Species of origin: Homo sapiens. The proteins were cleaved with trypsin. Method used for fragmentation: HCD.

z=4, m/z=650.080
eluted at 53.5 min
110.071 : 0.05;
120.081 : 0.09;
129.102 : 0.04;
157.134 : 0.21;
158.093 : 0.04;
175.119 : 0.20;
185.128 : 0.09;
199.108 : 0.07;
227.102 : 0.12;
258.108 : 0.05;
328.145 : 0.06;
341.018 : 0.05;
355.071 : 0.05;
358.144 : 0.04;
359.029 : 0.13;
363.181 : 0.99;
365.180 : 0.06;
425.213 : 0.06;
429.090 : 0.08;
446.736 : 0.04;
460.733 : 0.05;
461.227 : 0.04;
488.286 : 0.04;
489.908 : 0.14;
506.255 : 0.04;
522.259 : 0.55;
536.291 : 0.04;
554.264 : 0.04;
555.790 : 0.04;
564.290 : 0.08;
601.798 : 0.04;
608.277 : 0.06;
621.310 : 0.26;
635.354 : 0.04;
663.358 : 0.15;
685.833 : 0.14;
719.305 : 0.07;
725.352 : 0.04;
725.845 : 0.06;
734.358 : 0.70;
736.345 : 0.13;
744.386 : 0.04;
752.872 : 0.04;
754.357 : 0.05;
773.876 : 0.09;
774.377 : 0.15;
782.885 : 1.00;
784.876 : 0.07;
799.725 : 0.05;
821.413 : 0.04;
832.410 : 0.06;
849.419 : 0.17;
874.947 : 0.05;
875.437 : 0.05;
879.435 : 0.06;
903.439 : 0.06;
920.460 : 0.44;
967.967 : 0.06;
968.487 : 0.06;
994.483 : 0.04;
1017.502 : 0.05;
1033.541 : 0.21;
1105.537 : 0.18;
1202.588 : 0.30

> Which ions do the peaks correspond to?
782.885 -> y13 2+; 363.181 -> y3; 734.358 -> y12 2+; 522.259 -> y13 3+; 920.460 -> b9; 621.310 -> y10 2+; 157.134 -> a2; 1033.541 -> b10; 175.119 -> y1; 849.419 -> b8; 663.358 -> b6; 774.377 -> y13-NH3 2+; 685.833 -> y11 2+; 489.908 -> y12 3+; 736.345 -> y6-H2O; 227.102 -> internal PE; 185.128 -> b2; 773.876 -> y13-H2O 2+; 564.290 -> b5; 199.108 -> internal PE-CO; 725.845 -> y12-NH3 2+; 903.439 -> b9-NH3; 425.213 -> b8 2+; 460.733 -> b9 2+; 110.071 -> H immonium; 754.357 -> y6; 258.108 -> internal GEA; 1017.502 -> y18 2+; 874.947 -> y15 2+; 358.144 -> internal PEM; 158.093 -> y1-NH3; 994.483 -> y8-NH3; 554.264 -> internal PPEMV; 555.790 -> y9 2+; 506.255 -> y8 2+; 536.291 -> a5; 725.352 -> y12-H2O 2+

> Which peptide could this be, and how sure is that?
ALQNHVGEALPPEMVTRLYDGMR 99%

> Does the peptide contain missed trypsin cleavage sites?
The sequence shows 1: after R17.

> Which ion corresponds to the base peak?
You are looking at y13 2+ at m/z 782.885, which corresponds to the last 13 residues (PPEMVTRLYDGMR), charge 2+.

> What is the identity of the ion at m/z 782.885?
It is y13 2+ at m/z 782.885: the last 13 residues (PPEMVTRLYDGMR), charge 2+.

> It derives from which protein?
MTOR-associated protein MEAK7 (MEAK7, Q6P9B6), residues 49 to 71.